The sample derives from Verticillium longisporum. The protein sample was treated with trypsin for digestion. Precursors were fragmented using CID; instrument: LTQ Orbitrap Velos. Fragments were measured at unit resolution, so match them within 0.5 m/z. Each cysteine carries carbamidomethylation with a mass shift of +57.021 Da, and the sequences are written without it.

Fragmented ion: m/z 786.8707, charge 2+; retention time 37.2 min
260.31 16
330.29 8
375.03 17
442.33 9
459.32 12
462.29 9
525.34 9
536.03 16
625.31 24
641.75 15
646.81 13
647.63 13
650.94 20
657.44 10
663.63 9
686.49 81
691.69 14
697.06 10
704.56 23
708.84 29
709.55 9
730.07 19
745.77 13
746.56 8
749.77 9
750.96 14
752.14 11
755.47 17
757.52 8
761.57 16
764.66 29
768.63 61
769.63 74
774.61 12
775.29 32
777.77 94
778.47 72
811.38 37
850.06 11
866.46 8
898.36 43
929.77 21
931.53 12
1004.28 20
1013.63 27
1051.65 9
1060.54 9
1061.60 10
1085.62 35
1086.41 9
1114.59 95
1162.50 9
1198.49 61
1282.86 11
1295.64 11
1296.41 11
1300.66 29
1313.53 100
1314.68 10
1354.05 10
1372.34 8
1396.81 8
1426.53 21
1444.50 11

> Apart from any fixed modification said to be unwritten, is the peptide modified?
No modification to report.

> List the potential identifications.
NSAGETDSWHIDLK, probability 99%

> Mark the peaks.
260.31	y2
330.29	b4
375.03	y3
442.33	b5-17
459.32	b5
625.31	y5
650.94	y11^2+
657.44	b12^2+ or b7-18
686.49	y12^2+
730.07	y13^2+
777.77	prec-18^2+
811.38	y6
898.36	y7
1013.63	y8
1085.62	b10
1114.59	y9
1198.49	b11
1295.64	b12-18
1296.41	b12-17
1300.66	y11
1313.53	b12
1314.68	b12 13C
1426.53	b13

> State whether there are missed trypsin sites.
Missed sites: 0.

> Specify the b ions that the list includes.
b4, b5, b10, b11, b12 and b13.

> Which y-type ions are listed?
y2, y3, y5, y6, y7, y8, y9, y11, y12 and y13.